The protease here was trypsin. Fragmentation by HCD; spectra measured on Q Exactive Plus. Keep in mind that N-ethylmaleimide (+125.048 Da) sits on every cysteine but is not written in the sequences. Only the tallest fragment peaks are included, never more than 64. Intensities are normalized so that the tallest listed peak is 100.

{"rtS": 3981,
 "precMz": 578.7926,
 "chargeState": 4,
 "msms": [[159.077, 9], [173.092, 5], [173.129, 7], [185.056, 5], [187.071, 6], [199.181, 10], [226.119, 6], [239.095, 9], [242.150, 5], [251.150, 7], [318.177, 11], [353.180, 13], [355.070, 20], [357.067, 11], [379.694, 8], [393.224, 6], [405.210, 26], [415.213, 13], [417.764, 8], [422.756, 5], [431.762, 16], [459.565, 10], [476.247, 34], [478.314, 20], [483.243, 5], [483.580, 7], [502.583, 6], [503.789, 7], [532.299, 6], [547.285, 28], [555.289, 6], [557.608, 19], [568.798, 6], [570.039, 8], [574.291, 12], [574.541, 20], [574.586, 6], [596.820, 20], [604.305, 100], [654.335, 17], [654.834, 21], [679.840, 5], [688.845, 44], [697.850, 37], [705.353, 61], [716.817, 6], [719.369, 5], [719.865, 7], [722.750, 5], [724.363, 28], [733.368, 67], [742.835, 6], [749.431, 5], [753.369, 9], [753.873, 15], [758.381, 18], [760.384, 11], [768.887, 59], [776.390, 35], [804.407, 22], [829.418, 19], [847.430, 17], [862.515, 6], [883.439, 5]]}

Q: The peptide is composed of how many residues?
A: The peptide has 25 residues.

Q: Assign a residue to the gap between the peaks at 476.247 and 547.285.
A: The gap comes to 71.038. The residue that fits is alanine (A), residue mass 71.037.

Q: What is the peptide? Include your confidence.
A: LKHVPSSLGSGEDSAAATGAASGNK
ID confidence: 99%

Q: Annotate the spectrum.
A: {"y7": 604.305, "b15++": 733.368, "y8": 705.353, "b16++": 768.887, "b14-H2O++": 688.845, "b14++": 697.850, "y9": 776.390, "y5": 476.247, "y6": 547.285, "b15-H2O++": 724.363, "y4": 405.210, "b17++": 804.407, "b13++ iso1": 654.834, "b12++": 596.820, "b4": 478.314, "precursor-NH3++++": 574.541, "y10-H2O": 829.418, "y9-H2O": 758.381, "b13++": 654.335, "y10": 847.430, "b8++": 431.762, "y10-H2O++": 415.213, "y8++": 353.180, "precursor-H2O++++": 574.291, "y3": 318.177, "int SA": 159.077, "y9-H2O++": 379.694, "b10++": 503.789, "int GE": 187.071, "y17-H2O++": 716.817, "b8": 862.515, "b11++": 532.299, "b8-H2O++": 422.756, "int AT": 173.092, "b19++": 883.439, "b7": 749.431}